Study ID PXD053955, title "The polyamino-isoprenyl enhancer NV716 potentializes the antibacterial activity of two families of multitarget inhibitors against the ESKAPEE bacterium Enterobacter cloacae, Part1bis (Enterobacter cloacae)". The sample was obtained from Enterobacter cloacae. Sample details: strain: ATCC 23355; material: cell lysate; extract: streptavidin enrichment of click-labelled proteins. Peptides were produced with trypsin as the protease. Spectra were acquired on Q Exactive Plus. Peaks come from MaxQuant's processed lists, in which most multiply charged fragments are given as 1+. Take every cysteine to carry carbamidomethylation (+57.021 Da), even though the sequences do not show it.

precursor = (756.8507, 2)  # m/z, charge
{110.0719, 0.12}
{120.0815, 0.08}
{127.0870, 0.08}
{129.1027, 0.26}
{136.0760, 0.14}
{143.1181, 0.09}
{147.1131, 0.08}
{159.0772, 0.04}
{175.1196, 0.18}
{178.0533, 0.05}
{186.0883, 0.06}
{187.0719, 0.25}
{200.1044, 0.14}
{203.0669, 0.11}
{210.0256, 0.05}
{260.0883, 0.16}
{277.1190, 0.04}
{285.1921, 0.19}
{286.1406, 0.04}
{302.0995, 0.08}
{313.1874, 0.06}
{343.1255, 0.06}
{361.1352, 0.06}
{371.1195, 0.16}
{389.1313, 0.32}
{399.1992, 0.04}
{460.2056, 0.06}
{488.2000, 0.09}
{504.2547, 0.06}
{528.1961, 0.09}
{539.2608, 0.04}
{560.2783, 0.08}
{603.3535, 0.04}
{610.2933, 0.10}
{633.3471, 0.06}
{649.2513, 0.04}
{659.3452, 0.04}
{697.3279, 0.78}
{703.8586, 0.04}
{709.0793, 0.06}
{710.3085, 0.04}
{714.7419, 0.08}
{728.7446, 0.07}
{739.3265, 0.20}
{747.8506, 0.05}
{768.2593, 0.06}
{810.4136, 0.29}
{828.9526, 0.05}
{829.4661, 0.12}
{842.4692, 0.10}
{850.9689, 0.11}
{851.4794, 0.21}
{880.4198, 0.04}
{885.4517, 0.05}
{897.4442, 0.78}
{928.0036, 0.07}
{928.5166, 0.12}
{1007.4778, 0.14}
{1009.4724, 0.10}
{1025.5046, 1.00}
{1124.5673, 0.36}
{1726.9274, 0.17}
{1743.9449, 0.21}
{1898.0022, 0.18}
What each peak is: 175.1196 y1 | 539.2608 y4 | 610.2933 y5 | 697.3279 y6 | 810.4136 y7 | 897.4442 y8 | 1025.5046 y9 | 1124.5673 y10 | 203.0669 b2 | 260.0883 b3 | 389.1313 b4 | 488.2000 b5 | 880.4198 y8-17 | 504.2547 y9-18^2 | 371.1195 b4-18 | 361.1352 a4 | 460.2056 a5 | 747.8506 prec-18^2 | 159.0772 int. SA | 186.0883 int. AN | 187.0719 int. GE | 286.1406 int. GEV | 302.0995 int. N(deam)GE | 136.0760 imm. Y
Best candidate: SN(deam)GEVQSISANSYR (very high)
Mods: deamidation on N2; Theoretical neutral mass: 1511.6852 Da; Intensity explained: 58%; Backbone bonds with an ion: 10 of 13; Stretches of unproven order: S1-N2, N11-Y13